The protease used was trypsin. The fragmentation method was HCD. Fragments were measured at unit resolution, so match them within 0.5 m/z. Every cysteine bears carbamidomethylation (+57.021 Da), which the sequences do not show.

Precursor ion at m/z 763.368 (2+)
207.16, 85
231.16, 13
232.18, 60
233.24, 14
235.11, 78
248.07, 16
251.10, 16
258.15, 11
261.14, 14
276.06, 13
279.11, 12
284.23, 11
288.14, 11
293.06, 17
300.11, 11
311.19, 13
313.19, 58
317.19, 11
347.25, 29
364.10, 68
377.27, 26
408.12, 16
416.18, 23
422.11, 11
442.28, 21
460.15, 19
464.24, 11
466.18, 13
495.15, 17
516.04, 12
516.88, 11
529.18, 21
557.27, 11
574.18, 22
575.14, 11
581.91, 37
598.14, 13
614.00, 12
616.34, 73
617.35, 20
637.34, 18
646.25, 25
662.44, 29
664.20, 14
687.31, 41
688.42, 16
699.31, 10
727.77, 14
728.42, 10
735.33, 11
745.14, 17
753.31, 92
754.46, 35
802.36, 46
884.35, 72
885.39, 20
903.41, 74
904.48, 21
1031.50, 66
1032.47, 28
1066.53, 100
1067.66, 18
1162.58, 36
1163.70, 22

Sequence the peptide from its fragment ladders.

The 2+ precursor ion, m/z 763.368, has neutral mass 1524.721 Da.

Starting from water plus a proton (19.018), the y series reads from the C-terminus:
y2 288.14: +269.12 = a gap that could be L/I + R
y3 416.18: +128.04 = K/Q
y4 529.18: +113.00 = L/I
y5 616.34: +87.16 = S
y6 753.31: +136.97 = H
y7 884.35: +131.04 = M
y8 1031.50: +147.15 = F
y9 1162.58: +131.08 = M
MH+ - last y ion: 363.15 = an unresolved gap

b ladder, read from the N-terminal end, beginning with a proton (1.007):
b2 235.11: +234.10 = a gap that could be A + Y, or F + S, or H + P, or M(+15.99) + S
b3 364.10: +128.99 = E
b4 495.15: +131.05 = M

Together the steps give {234.10}EMFMHSL(K/Q){269.12}, with each open stretch written as its mass. Leu and Ile weigh the same, so both are written L.

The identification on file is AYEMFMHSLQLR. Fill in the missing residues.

AY accounts for the 234.10 gap (calc. 234.100).
LR accounts for the 269.12 gap (calc. 269.185).
Calculated mass 1524.722 Da; observed 1524.721 Da.

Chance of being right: 99%
Marked peaks: 207.16 = a2; 235.11 = b2; 288.14 = y2; 364.10 = b3; 377.27 = y6++; 416.18 = y3; 495.15 = b4; 529.18 = y4; 581.91 = y9++; 616.34 = y5; 617.35 = y5 13C; 646.25 = y10++; 727.77 = y11++; 753.31 = y6; 884.35 = y7; 885.39 = y7 13C; 1031.50 = y8; 1032.47 = y8 13C; 1162.58 = y9; 1163.70 = y9 13C